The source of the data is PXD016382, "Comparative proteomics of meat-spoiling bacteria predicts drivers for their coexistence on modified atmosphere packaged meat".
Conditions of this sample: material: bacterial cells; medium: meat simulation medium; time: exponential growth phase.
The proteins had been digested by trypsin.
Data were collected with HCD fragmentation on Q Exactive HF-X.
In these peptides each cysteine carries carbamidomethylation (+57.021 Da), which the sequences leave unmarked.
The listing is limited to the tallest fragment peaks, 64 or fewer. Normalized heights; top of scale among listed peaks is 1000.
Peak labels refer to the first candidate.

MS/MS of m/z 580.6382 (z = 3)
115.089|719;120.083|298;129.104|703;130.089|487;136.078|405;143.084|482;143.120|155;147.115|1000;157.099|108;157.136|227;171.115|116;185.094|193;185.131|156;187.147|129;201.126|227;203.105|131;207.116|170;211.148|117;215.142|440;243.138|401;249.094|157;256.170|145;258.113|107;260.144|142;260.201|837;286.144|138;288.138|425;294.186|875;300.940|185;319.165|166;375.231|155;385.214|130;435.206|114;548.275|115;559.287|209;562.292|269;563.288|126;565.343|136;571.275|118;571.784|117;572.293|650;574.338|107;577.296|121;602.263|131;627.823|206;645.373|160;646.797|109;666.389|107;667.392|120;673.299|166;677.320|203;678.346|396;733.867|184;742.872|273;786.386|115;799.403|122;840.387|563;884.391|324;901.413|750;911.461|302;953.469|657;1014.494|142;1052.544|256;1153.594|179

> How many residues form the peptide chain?
16 residues long.

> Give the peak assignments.
y1 +K	147.115
y3 +GD	319.165
y5 +KD	562.292
y6 +D	677.320
y7 +Y	840.387
y8 +I	953.469
y9 +V	1052.544
y10 +T	1153.594
y10^2	577.296
y11^2 +T	627.823
y12^2 +T	678.346
y13^2 +E	742.872
b2 +AA	143.084
b3 +L	256.170
b4 +E	385.214
y1-H2O	129.104
y1-NH3	130.089
y13-H2O^2	733.867
a2	115.089
imm Y	136.078

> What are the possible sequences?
{"AALETTTVIYDKDGDK": "99%"}

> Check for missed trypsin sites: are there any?
1 (after K12).

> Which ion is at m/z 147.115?
Assignment for m/z 147.115: y1, i.e. the last residue (K), charge 1+.

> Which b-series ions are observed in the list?
b2, b3 and b4.

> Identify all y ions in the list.
y1, y3, y5, y6, y7, y8, y9, y10, y11, y12 and y13.